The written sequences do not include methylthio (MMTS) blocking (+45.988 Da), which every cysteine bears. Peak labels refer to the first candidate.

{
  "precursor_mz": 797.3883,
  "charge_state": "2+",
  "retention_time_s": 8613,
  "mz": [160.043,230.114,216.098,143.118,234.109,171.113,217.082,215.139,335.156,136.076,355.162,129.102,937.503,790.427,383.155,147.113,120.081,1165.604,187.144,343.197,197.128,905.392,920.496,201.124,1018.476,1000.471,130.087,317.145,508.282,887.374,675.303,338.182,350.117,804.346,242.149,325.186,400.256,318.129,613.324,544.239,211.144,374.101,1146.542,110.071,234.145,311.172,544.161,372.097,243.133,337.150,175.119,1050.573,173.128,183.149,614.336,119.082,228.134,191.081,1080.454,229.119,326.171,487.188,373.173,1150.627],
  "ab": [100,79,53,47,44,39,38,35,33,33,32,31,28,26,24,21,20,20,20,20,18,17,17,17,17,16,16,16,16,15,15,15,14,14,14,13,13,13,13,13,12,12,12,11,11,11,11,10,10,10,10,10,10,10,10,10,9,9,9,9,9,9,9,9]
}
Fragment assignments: y2+ +QS (234.109), y3+ +T (335.156), y7+ (790.427), b2+ +AV (171.113), b6+ (675.303), b7+ +E (804.346), b8+ +T (905.392), b9+ +L (1018.476), b10+ +Q (1146.542), y2-H2O+ (216.098), y2-NH3+ (217.082), y3-H2O+ (317.145), y3-NH3+ (318.129), b8-H2O+ (887.374), b9-H2O+ (1000.471), a2+ (143.118), internal TLQ-H2O (325.186), internal TLQ (343.197)
Best hit: AVEDM[Oxidation]LETLQITQS
Estimated confidence: 99%
Modifications: oxidation on M5 | Elemental formula: C66H112N16O27S | Calculated monoisotopic mass: 1592.7604 Da | Intensity explained: 35% | Cleavages seen: 8 of 13 | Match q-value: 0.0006 | Source protein: ER membrane protein complex subunit 2 (EMC2, Q15006) | Position in protein: 284-297 | Residues whose order the peaks leave open: A1-V2, E3-L6, Q13-S14

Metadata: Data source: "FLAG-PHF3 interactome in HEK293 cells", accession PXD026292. Species sampled: Homo sapiens. The sample: strain: HEK293T; material: cells (anti-FLAG immunoprecipitate); treatment: empty vector control; time: 48 h after transfection; extract: glycine eluate, trypsin digest. Proteins were cut into peptides with trypsin. Instrument = Q Exactive; fragmentation = HCD.